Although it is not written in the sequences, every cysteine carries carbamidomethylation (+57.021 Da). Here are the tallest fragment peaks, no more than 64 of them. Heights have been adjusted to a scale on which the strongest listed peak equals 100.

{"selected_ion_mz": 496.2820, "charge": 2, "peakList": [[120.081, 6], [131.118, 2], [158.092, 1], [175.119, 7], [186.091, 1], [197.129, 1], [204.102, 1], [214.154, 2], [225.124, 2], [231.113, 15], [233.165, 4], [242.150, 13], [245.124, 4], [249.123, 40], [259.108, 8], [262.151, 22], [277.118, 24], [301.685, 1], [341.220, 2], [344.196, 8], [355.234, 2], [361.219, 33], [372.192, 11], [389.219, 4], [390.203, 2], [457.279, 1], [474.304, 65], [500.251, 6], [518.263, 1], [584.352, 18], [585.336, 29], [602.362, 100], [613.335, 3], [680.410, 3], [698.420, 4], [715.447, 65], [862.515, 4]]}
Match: EFIQLVSR - probable, 90% or EFLQLVSR - outside chance, 5%
Molecular formula: C45H74N12O13
Monoisotopic mass: 990.5498 Da
Order not fixed by the main ion series: none
Assigned peaks (first sequence): 120.08 [immonium F], 158.09 [y1-NH3], 175.12 [y1], 214.15 [internal IQ-CO], 242.15 [internal IQ], 245.12 [y2-NH3], 249.12 [a2], 259.11 [b2-H2O], 262.15 [y2], 277.12 [b2], 301.69 [y5²⁺], 341.22 [internal QLV], 344.20 [y3-NH3], 355.23 [internal IQL], 361.22 [y3], 372.19 [b3-H2O], 389.22 [internal FIQ], 390.20 [b3], 457.28 [y4-NH3], 474.30 [y4], 500.25 [b4-H2O], 518.26 [b4], 584.35 [y5-H2O], 585.34 [y5-NH3], 602.36 [y5], 613.34 [b5-H2O], 698.42 [y6-NH3], 715.45 [y6], 862.52 [y7]

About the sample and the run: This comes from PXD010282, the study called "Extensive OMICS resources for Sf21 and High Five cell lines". Species in the dataset: Spodoptera frugiperda and Trichoplusia ni. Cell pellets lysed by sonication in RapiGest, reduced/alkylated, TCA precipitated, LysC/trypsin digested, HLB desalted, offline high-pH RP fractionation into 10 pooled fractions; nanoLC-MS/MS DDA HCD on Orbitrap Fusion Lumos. Recorded for this sample: strain: High Five; material: cells; extract: tryptic peptides, high pH reversed-phase prefractionated; method: MaxQuant Andromeda peak list, HCD FTMS. The peptides come from proteins digested with trypsin. Fragment m/z values are singly charged equivalents where a charge could be assigned, and as recorded otherwise.